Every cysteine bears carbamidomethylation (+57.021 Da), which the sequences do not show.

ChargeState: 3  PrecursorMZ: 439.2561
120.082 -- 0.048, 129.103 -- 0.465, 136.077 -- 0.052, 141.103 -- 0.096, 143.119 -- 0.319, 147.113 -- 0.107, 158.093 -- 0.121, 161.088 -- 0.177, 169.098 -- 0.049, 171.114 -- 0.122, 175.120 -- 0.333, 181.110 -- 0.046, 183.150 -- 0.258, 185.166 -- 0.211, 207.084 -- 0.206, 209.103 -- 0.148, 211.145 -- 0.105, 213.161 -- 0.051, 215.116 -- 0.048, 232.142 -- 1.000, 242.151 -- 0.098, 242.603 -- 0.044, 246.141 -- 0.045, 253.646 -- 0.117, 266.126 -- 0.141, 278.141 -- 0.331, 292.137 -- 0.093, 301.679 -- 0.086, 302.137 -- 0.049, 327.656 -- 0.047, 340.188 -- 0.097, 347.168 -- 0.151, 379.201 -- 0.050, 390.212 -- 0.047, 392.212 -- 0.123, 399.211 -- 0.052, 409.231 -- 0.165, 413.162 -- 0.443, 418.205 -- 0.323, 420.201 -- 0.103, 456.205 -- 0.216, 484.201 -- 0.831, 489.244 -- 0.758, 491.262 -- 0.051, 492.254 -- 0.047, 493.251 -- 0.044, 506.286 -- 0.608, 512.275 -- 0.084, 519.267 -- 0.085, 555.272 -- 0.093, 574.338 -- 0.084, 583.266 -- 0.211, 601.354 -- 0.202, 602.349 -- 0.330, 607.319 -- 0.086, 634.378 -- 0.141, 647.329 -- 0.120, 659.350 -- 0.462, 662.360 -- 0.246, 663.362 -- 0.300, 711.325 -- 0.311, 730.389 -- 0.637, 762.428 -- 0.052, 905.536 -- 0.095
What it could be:
- APIETAVKPPHR - good, 90%
Calculated monoisotopic mass: 1314.7408 Da
Precursor mass error: +4.3 ppm
Explained intensity: 15%
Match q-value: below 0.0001
Neutral mass: 1314.746 Da
Stretches of unproven order: A1-P2, I3-E4, A6-V7, P10-H11
Ions assigned:
120.082 -- 0.048 <unassigned>, 129.103 -- 0.465 <unassigned>, 136.077 -- 0.052 <unassigned>, 141.103 -- 0.096 <a2>, 143.119 -- 0.319 <unassigned>, 147.113 -- 0.107 <unassigned>, 158.093 -- 0.121 <y1-17>, 161.088 -- 0.177 <unassigned>, 169.098 -- 0.049 <b2>, 171.114 -- 0.122 <unassigned>, 175.120 -- 0.333 <y1>, 181.110 -- 0.046 <unassigned>, 183.150 -- 0.258 <unassigned>, 185.166 -- 0.211 <unassigned>, 207.084 -- 0.206 <unassigned>, 209.103 -- 0.148 <unassigned>, 211.145 -- 0.105 <unassigned>, 213.161 -- 0.051 <unassigned>, 215.116 -- 0.048 <unassigned>, 232.142 -- 1.000 <unassigned>, 242.151 -- 0.098 <unassigned>, 242.603 -- 0.044 <unassigned>, 246.141 -- 0.045 <unassigned>, 253.646 -- 0.117 <y4(2+)>, 266.126 -- 0.141 <unassigned>, 278.141 -- 0.331 <unassigned>, 292.137 -- 0.093 <unassigned>, 301.679 -- 0.086 <unassigned>, 302.137 -- 0.049 <unassigned>, 327.656 -- 0.047 <unassigned>, 340.188 -- 0.097 <unassigned>, 347.168 -- 0.151 <unassigned>, 379.201 -- 0.050 <unassigned>, 390.212 -- 0.047 <unassigned>, 392.212 -- 0.123 <unassigned>, 399.211 -- 0.052 <unassigned>, 409.231 -- 0.165 <y3>, 413.162 -- 0.443 <unassigned>, 418.205 -- 0.323 <unassigned>, 420.201 -- 0.103 <unassigned>, 456.205 -- 0.216 <unassigned>, 484.201 -- 0.831 <unassigned>, 489.244 -- 0.758 <unassigned>, 491.262 -- 0.051 <unassigned>, 492.254 -- 0.047 <unassigned>, 493.251 -- 0.044 <unassigned>, 506.286 -- 0.608 <y4>, 512.275 -- 0.084 <b5>, 519.267 -- 0.085 <unassigned>, 555.272 -- 0.093 <unassigned>, 574.338 -- 0.084 <y10(2+)>, 583.266 -- 0.211 <unassigned>, 601.354 -- 0.202 <unassigned>, 602.349 -- 0.330 <unassigned>, 607.319 -- 0.086 <unassigned>, 634.378 -- 0.141 <y5>, 647.329 -- 0.120 <unassigned>, 659.350 -- 0.462 <unassigned>, 662.360 -- 0.246 <unassigned>, 663.362 -- 0.300 <unassigned>, 711.325 -- 0.311 <unassigned>, 730.389 -- 0.637 <unassigned>, 762.428 -- 0.052 <unassigned>, 905.536 -- 0.095 <y8>

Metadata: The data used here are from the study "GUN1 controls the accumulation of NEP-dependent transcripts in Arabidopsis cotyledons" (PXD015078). This one is from Arabidopsis thaliana. The sample: strain: Col-0; genotype: wild type; material: seedlings (cotyledons); treatment: none (no lincomycin); time: 6 days after sowing; extract: soluble protein fraction. Protease for the digest: trypsin. Instrument = Q Exactive.